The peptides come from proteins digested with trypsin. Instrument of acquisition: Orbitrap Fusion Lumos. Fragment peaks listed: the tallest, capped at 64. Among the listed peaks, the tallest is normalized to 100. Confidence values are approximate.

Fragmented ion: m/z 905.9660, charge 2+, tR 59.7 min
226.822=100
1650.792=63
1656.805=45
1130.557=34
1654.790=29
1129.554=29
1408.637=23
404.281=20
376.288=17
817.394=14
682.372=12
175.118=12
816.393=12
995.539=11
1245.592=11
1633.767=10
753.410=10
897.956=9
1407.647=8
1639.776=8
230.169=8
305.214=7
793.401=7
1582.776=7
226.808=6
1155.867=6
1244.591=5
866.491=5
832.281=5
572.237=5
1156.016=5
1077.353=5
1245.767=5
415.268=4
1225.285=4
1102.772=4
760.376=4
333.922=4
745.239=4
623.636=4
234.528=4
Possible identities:
1. (tmtpro)-VYDALEVQNGNER, 99%
Modifications: a TMTpro tag on the N-terminus
Elemental formula: C71[13C]7H124N20[15N]2O27
Monoisotopic mass: 1809.9182 Da
Precursor error: -0.4 ppm
Cleavages seen: 7 of 12
Labelled peaks:
ion	m/z
y1+	175.118
y7+	816.393
y10+	1129.554
y11+	1244.591
y12+	1407.647
b1+	404.281
b3+	682.372
b4+	753.410
b5+	866.491
b6+	995.539
y5-NH3+	572.237
a1+	376.288
whole tag	305.214
y10+ 13C	1130.557